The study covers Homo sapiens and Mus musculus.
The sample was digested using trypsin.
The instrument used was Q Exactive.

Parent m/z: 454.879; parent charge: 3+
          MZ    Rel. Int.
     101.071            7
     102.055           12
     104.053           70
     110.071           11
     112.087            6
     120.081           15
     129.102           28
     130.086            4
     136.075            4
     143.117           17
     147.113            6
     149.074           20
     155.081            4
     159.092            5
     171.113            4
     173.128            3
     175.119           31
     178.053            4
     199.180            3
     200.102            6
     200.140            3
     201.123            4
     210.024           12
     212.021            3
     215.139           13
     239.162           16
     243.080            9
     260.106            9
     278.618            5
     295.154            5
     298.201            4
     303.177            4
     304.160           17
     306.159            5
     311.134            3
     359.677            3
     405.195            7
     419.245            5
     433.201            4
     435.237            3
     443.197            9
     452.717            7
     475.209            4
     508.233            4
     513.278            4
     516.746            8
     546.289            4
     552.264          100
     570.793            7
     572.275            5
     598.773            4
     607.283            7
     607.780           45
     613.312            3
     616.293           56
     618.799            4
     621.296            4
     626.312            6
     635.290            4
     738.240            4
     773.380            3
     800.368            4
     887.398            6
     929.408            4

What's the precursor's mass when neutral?
With 1.00728 as the proton mass, (m/z − 1.00728) × 3 = 1361.615 Da.

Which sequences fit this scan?
MQAQWEREER
Estimated confidence: confident

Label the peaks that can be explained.
  552.264 y8(2+)
  104.053 Imm-M
  616.293 y9(2+)
  607.780 y9-NH3(2+)
  175.119 y1
  304.160 y2
  102.055 Imm-E
  260.106 b2
  243.080 b2-NH3
  516.746 y7(2+)
  452.717 y6(2+)
  607.283 y9-H2O(2+)
  101.071 Imm-Q
  887.398 y6-NH3
  200.102 int. QA
  112.087 Imm-R-NH3
  572.275 y4-NH3
  295.154 y4(2+)
  159.092 Imm-W
  508.233 y7-NH3(2+)
  433.201 y3
  359.677 y5(2+)

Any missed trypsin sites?
1, C-terminal to R7.

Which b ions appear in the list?
b2.

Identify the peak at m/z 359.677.
m/z: 359.677 | Ion: y5(2+) | Description: the last 5 residues (EREER), charge 2+

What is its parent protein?
Scaffold attachment factor B1 (SAFB, Q15424, Homo sapiens), residues 633 to 642.